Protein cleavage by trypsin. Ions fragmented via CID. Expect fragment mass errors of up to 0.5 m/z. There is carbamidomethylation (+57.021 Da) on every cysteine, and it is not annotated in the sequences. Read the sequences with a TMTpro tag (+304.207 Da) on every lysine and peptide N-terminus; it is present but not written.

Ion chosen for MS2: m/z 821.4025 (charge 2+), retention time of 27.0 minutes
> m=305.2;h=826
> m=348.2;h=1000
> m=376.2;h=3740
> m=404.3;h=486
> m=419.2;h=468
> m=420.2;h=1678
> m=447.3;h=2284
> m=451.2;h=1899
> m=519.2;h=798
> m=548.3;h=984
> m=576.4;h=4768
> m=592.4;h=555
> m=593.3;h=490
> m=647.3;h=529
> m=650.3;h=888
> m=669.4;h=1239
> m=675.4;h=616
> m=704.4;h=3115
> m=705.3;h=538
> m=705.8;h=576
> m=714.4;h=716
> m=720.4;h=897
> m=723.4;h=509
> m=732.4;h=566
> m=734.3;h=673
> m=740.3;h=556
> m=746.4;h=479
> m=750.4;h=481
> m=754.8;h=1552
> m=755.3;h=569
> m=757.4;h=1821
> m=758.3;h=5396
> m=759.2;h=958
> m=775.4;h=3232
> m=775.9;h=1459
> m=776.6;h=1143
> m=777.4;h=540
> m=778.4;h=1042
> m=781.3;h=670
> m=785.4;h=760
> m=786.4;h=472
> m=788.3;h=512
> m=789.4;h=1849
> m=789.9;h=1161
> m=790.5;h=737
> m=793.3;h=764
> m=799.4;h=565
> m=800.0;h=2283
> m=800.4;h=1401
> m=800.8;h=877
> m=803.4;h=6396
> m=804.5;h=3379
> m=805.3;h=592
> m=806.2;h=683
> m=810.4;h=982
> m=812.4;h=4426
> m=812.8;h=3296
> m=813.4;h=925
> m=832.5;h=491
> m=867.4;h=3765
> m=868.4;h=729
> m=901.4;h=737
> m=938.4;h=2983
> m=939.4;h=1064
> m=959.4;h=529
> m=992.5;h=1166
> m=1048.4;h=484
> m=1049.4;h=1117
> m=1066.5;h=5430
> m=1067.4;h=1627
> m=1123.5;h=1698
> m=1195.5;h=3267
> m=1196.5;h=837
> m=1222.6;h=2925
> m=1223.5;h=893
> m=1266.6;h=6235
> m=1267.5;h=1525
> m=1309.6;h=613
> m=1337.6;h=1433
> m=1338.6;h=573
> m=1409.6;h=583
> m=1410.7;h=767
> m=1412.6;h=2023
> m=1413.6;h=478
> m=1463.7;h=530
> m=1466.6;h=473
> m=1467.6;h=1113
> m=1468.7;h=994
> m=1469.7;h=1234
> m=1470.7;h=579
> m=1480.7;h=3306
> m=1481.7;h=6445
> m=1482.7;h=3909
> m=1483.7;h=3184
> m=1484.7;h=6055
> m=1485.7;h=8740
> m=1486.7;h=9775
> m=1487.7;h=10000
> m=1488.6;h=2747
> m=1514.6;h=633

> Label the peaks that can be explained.
  420.2 y4
  519.2 y5
  650.3 y6
  810.4 y7
  867.4 y8
  938.4 y9
  1066.5 y10
  1195.5 y11
  1266.6 y12
  376.2 b1
  447.3 b2
  576.4 b3
  704.4 b4
  775.4 b5
  832.5 b6
  992.5 b7
  1123.5 b8
  1222.6 b9
  1309.6 b10
  1467.6 b12
  793.3 y7-NH3
  1048.4 y10-H2O
  1049.4 y10-NH3
  757.4 b5-H2O
  348.2 a1
  419.2 a2
  548.3 a3
  812.4 precursor-H2O^2+
  705.3 b4 13C
  868.4 y8 13C
  939.4 y9 13C
  1067.4 y10 13C
  1196.5 y11 13C
  1223.5 b9 13C
  1267.5 y12 13C
  1468.7 b12 13C

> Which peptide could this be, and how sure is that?
AAEQAGCMVSASR [0.99]

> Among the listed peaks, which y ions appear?
y4, y5, y6, y7, y8, y9, y10, y11 and y12.

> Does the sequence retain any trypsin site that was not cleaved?
Missed sites: 0.

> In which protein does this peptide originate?
Peroxisomal leader peptide-processing protease (TYSND1, Q2T9J0), residues 11 to 23.